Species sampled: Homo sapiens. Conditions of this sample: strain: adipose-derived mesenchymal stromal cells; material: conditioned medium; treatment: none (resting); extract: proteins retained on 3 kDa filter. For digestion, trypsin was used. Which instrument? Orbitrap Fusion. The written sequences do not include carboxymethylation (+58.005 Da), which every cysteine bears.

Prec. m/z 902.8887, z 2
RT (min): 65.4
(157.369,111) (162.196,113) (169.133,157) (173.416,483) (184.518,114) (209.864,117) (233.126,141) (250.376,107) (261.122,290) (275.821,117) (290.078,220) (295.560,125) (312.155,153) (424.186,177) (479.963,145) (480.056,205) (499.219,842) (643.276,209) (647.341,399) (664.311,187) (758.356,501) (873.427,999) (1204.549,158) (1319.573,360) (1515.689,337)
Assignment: CQPVDCGIPESIENGK - 0.90
Modifications: only the fixed ones
Chemical formula: C73H117N19O30S2
Monoisotopic mass: 1803.7655 Da
Intensity explained: 49%
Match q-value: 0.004
Source protein: Complement C1s subcomponent (C1S, P09871)
Position in protein: 354-369
Species: Homo sapiens
Precursor neutral mass: 1803.763 Da
Residues whose order the peaks leave open: C1-Q2, P3-V4, C6-I8, P9-E10, S11-K16
Ion assignments: 647.34 y6 | 873.43 y8 | 1204.55 y11 | 1319.57 y12 | 1515.69 y14 | 758.36 y14^2 | 290.08 b2 | 312.16 internal PVD | 643.28 internal PVDCGI